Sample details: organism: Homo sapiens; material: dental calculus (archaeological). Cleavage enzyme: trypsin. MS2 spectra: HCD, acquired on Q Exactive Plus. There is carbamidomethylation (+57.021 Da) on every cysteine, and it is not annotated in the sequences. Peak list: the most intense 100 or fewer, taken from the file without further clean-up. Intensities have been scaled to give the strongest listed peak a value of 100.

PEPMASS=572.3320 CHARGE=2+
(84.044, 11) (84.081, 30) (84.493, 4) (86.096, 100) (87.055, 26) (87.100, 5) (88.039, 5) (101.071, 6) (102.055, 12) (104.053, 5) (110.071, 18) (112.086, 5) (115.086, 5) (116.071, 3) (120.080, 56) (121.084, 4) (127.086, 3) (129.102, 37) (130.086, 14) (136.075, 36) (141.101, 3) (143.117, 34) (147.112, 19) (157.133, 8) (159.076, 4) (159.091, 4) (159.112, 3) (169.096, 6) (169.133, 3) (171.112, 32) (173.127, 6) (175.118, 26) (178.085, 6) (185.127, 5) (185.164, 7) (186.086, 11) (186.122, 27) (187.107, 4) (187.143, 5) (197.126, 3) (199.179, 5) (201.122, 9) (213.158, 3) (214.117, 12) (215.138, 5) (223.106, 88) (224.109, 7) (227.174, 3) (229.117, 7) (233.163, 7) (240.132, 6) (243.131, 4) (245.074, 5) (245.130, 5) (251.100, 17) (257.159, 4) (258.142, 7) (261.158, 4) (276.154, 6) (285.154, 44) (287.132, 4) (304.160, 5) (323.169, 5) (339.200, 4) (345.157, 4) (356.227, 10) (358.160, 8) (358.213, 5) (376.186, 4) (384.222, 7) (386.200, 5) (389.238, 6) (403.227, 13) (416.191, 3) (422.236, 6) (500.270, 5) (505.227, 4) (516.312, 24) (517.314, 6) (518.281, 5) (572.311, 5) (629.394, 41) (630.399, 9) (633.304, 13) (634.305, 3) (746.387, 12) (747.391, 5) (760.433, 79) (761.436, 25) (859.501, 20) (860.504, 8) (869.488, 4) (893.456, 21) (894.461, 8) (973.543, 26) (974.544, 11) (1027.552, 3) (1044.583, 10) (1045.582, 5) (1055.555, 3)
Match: VANVMLIVER [99%]
PTMs: none; Bonds covered: 9 of 9
Assignments: 84.044 -> imm E-18; 86.096 -> imm L/I; 87.055 -> imm N; 87.100 -> imm L/I+i; 102.055 -> imm E; 104.053 -> imm M; 112.086 -> imm R-17; 143.117 -> a2; 171.112 -> b2; 175.118 -> y1; 257.159 -> a3; 285.154 -> b3; 287.132 -> y2-17; 304.160 -> y2; 345.157 -> internal-NVM; 356.227 -> a4; 358.213 -> internal-MLI; 384.222 -> b4; 386.200 -> y3-17; 403.227 -> y3; 416.191 -> internal-ANVM; 516.312 -> y4; 517.314 -> y4+i; 629.394 -> y5; 630.399 -> y5+i; 760.433 -> y6; 761.436 -> y6+i; 859.501 -> y7; 860.504 -> y7+i; 973.543 -> y8; 974.544 -> y8+i; 1027.552 -> y9-17; 1044.583 -> y9; 1045.582 -> y9+i